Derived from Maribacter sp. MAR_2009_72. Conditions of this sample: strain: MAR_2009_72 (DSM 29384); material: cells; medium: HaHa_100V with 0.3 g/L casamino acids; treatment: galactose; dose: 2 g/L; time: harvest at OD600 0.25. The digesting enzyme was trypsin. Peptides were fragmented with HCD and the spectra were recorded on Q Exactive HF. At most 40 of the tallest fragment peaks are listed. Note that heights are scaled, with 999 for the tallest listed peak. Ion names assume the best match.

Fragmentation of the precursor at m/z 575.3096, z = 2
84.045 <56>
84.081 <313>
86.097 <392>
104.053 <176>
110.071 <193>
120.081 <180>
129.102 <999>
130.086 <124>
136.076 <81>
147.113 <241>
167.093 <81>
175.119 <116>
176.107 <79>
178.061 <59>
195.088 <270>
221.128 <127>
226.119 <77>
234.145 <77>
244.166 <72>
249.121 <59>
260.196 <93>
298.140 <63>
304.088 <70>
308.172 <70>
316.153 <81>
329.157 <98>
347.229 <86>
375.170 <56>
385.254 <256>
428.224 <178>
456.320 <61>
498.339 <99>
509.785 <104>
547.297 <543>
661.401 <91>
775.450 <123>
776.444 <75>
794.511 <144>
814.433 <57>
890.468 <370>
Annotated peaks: 175.12 y1 +R, 385.25 y3 +PL, 498.34 y4 +I, 661.40 y5 +Y, 775.45 y6 +N, 890.47 y7 +D, 509.79 y8++ +K, 375.17 b3 +MKD, 84.08 K-NH3 immonium, 86.10 L/I immonium, 104.05 M immonium, 136.08 Y immonium
Rank 1: MKDNYIPLR [0.99]
Formula: C51H84N14O14S
Mass error: +3.0 ppm
Explained intensity: 34%
Backbone bonds with an ion: 7 of 8
Measured neutral mass: 1148.605 Da